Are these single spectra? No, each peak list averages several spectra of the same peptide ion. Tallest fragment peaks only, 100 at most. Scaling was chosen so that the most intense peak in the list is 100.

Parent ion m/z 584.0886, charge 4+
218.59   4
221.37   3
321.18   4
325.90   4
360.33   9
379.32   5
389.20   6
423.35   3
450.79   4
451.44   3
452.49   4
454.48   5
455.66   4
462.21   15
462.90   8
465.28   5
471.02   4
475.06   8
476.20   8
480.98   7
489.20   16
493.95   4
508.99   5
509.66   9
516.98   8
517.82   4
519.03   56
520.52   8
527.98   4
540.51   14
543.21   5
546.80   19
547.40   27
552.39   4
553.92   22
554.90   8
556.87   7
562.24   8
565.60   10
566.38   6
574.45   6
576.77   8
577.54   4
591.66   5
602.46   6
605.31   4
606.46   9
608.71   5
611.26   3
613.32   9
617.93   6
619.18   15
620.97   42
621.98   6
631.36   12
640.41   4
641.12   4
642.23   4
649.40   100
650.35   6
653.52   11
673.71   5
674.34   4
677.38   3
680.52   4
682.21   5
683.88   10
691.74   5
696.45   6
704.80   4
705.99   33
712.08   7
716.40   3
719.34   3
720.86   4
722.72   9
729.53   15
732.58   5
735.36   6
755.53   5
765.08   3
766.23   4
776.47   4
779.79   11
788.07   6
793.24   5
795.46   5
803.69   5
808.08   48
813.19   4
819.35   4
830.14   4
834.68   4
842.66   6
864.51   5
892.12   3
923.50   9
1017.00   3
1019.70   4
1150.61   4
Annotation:
360.33  b4++
451.44  y1
465.28  a2
519.03  b7++
547.40  b8++
606.46  b3
619.18  b10++
620.97  y9++
649.40  y10++
683.88  b11++
705.99  y11++
719.34  b4
776.47  b5
779.79  y12++
808.08  y13++
923.50  b6
1150.61  b9
Top hit: [+304.2054]-STLLGFLGGSEGLFAQK[+304.2054] (0.99)
Modified residues: an iTRAQ 8-plex tag on the N-terminus and an iTRAQ 8-plex tag on K17; Matched intensity: 43%; Backbone bonds with an ion: 10 of 16; Protein: Pyrophosphate--fructose 6-phosphate 1-phosphotransferase subunit alpha 1 (PFP-ALPHA1, Q9SYP2)

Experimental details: This one is from Arabidopsis thaliana. These are CID spectra. Fragments were measured at unit resolution, so match them within 0.5 m/z.